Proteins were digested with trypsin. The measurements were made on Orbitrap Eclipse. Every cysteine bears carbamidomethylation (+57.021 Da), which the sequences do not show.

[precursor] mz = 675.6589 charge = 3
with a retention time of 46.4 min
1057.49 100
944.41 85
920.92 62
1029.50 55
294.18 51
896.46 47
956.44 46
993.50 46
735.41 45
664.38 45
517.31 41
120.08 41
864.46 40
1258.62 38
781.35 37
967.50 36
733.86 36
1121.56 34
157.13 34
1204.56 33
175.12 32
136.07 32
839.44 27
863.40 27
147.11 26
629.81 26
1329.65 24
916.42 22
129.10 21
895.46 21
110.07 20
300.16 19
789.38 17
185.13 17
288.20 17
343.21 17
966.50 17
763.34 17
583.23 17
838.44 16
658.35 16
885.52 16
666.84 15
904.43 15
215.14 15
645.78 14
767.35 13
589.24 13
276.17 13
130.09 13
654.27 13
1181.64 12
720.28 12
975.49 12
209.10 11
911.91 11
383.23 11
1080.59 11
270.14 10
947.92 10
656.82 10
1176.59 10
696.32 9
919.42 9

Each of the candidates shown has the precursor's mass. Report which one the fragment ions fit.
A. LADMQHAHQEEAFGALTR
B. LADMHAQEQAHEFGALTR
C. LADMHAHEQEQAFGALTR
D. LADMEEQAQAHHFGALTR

Answer: A
Tally of matched b and y ions: 19 for A, 12 for B, 11 for C and 9 for D.

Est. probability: 0.99
Assignments: y16 2+ = 920.92 | y17 2+ = 956.44 | y9 = 993.50 | y7 = 735.41 | y6 = 664.38 | y5 = 517.31 | immonium F = 120.08 | y8 = 864.46 | y11 = 1258.62 | y13 2+ = 733.86 | y10 = 1121.56 | a2 = 157.13 | y1 = 175.12 | y15 2+ = 863.40 | y11 2+ = 629.81 | y12 = 1329.65 | immonium H = 110.07 | b3 = 300.16 | y14-NH3 2+ = 789.38 | b2 = 185.13 | LT internal = 215.14 | b11 2+ = 645.78 | b7 = 767.35 | y2 = 276.17 | y9-H2O = 975.49 | HA internal = 209.10 | y16-H2O 2+ = 911.91 | y17-NH3 2+ = 947.92 | y12-NH3 2+ = 656.82
Another precursor seems to contribute: APTLAGPPVSDAPR [z=2] - b3 = 270.14 | y3 = 343.21 | b4 = 383.23 | y8 = 838.44 | y9 = 895.46 | y10 = 966.50